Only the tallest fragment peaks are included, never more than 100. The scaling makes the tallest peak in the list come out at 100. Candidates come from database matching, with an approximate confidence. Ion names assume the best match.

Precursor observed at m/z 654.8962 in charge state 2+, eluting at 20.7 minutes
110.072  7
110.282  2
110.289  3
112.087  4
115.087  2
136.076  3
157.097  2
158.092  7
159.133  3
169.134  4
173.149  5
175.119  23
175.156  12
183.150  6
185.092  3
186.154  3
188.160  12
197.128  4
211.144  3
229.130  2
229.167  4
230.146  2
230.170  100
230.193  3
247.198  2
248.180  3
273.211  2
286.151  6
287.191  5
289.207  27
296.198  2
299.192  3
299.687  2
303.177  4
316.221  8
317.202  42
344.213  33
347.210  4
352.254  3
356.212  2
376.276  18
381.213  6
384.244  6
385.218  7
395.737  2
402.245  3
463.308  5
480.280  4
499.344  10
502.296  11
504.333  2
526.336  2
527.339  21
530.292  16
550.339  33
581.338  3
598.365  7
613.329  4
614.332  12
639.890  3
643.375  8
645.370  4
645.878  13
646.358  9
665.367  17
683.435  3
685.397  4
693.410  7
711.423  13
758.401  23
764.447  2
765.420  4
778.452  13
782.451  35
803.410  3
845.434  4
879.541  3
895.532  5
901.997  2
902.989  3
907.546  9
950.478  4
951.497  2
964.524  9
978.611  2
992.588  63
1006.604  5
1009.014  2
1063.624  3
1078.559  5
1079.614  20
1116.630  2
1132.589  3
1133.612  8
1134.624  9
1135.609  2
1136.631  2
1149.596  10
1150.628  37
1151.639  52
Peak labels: 175.12 [y1]; 303.18 [y3]; 402.25 [y4]; 598.37 [y6]; 299.69 [y6²⁺]; 685.40 [y7]; 782.45 [y8]; 895.53 [y9]; 992.59 [y10]; 317.20 [b1]; 527.34 [b3]; 711.42 [b5]; 907.55 [b7]; 1006.60 [b8]; 1063.62 [b9]; 158.09 [y1-NH3]; 229.13 [y2-NH3]; 286.15 [y3-NH3]; 385.22 [y4-NH3]; 581.34 [y6-NH3]; 764.45 [y8-H2O]; 765.42 [y8-NH3]; 693.41 [b5-H2O]; 289.21 [a1]; 499.34 [a3]; 978.61 [a8]; 296.20 [internal PVV]; 381.21 [internal PSPV]; 480.28 [internal PSPVV]; 112.09 [imm. R-NH3]; 230.17 [whole tag]
Match: (tmt)-SPLPSPVVGAR [0.99]
Chemical formula: C56[13C]4H102N15[15N]O16 | Monoisotopic mass: 1307.7764 Da | Error: +1.1 ppm | Bond coverage: 9 of 10 | Organism: Gallus gallus | Observed mass: 1307.778 Da

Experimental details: The origin of the sample is Gallus gallus. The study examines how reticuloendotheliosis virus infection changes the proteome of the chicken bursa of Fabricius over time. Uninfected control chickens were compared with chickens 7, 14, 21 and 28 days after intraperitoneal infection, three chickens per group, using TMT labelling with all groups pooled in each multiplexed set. Sample conditions: strain: specific-pathogen-free chicken; material: bursa of Fabricius; fraction: 5. Proteolysis: trypsin. Spectra from Q Exactive Plus, fragmentation method HCD.